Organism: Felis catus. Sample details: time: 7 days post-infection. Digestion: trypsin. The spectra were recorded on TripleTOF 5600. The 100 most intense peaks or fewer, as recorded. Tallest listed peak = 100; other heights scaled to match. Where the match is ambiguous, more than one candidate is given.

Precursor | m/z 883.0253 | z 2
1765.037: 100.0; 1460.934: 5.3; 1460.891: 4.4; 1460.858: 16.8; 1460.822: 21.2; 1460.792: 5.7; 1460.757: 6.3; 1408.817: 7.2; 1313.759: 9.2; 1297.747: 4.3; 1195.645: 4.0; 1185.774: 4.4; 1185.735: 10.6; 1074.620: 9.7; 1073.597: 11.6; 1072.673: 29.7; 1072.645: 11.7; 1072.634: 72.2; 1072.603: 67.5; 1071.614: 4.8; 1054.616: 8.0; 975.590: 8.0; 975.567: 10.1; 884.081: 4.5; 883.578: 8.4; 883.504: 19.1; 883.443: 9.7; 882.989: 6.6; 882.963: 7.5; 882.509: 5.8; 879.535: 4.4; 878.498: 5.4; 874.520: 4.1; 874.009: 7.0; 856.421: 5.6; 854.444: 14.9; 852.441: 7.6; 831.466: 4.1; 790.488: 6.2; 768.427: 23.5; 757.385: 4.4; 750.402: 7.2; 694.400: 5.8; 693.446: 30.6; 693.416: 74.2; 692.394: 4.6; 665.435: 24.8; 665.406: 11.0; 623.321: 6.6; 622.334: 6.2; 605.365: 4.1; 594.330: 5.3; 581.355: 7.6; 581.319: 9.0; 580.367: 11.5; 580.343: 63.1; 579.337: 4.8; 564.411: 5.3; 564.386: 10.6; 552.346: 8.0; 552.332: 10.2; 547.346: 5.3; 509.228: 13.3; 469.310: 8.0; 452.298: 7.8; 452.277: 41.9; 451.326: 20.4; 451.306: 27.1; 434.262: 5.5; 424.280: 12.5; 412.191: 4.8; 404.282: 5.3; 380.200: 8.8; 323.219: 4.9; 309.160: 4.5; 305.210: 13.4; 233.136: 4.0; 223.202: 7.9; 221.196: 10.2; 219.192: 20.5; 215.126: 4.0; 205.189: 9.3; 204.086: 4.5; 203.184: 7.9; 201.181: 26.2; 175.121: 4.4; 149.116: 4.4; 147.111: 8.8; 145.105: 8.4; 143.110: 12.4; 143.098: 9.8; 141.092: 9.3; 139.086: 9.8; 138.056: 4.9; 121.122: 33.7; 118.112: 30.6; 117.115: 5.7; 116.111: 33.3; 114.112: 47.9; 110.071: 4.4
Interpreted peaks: 451.326 [y1 +K[+304.2054]]; 564.411 [y2 +L]; 693.446 [y3 +E]; 975.567 [y6 +PNA]; 1072.634 [y7 +P]; 1185.735 [y8 +I]; 1313.759 [y9 +Q]; 452.277 [b1 +[+304.2054]-F]; 580.343 [b2 +Q]; 693.416 [b3 +I]; 790.488 [b4 +P]; 1072.603 [b7 +PNA]; 1054.616 [b7-H2O]; 424.280 [a1]; 552.346 [a2]; 665.435 [a3]; 874.009 [parent-H2O 2+]; 114.112 [reporter ion]; 116.111 [reporter ion]; 117.115 [reporter ion]; 118.112 [reporter ion]; 121.122 [reporter ion]
Leading candidate: [+304.2054]-FQIPPNAELK[+304.2054]
Chance of being right: 0.99
PTMs: an iTRAQ 8-plex tag on the N-terminus and an iTRAQ 8-plex tag on K10 | Theoretical neutral mass: 1764.0395 Da | Precursor mass error: -2.0 ppm | Cleavages seen: 7 of 9 | Precursor neutral mass: 1764.036 Da | Order not fixed by the main ion series: P5-A7